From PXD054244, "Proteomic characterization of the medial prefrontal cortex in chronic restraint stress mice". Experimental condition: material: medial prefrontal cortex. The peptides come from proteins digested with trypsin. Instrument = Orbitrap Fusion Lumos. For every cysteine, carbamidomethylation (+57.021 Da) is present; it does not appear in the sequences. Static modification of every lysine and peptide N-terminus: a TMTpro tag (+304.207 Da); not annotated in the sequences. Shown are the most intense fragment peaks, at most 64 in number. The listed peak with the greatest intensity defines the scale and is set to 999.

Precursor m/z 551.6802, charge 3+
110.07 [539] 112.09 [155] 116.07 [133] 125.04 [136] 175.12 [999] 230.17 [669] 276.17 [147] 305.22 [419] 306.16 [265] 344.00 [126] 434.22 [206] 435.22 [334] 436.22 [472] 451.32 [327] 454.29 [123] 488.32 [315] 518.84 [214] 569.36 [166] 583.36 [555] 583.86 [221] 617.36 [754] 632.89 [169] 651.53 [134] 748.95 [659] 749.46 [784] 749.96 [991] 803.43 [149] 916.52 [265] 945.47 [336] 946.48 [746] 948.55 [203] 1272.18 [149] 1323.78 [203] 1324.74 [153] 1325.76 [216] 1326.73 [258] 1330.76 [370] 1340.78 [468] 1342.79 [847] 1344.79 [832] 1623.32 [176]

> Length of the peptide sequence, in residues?
It contains 9 residues.

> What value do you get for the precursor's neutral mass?
Neutral mass: 1652.019 Da; formula: (m/z − 1.00728) × 3.

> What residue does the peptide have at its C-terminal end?
Arginine, written R.

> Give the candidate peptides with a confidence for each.
KLADEVITR (prob. 0.99)

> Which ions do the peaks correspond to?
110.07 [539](n/a) 112.09 [155](imm(R-NH3)) 116.07 [133](n/a) 125.04 [136](n/a) 175.12 [999](y1) 230.17 [669](n/a) 276.17 [147](y2) 305.22 [419](whole tag) 306.16 [265](n/a) 344.00 [126](n/a) 434.22 [206](n/a) 435.22 [334](n/a) 436.22 [472](n/a) 451.32 [327](n/a) 454.29 [123](n/a) 488.32 [315](y4) 518.84 [214](b4++) 569.36 [166](n/a) 583.36 [555](b5++) 583.86 [221](n/a) 617.36 [754](y5) 632.89 [169](b6++) 651.53 [134](n/a) 748.95 [659](n/a) 749.46 [784](n/a) 749.96 [991](n/a) 803.43 [149](y7) 916.52 [265](y8) 945.47 [336](n/a) 946.48 [746](n/a) 948.55 [203](n/a) 1272.18 [149](n/a) 1323.78 [203](n/a) 1324.74 [153](n/a) 1325.76 [216](n/a) 1326.73 [258](n/a) 1330.76 [370](n/a) 1340.78 [468](n/a) 1342.79 [847](n/a) 1344.79 [832](n/a) 1623.32 [176](n/a)

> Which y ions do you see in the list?
y1, y2, y4, y5, y7 and y8.

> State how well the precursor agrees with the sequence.
Error +4.2 ppm vs. calculated m/z 551.6779.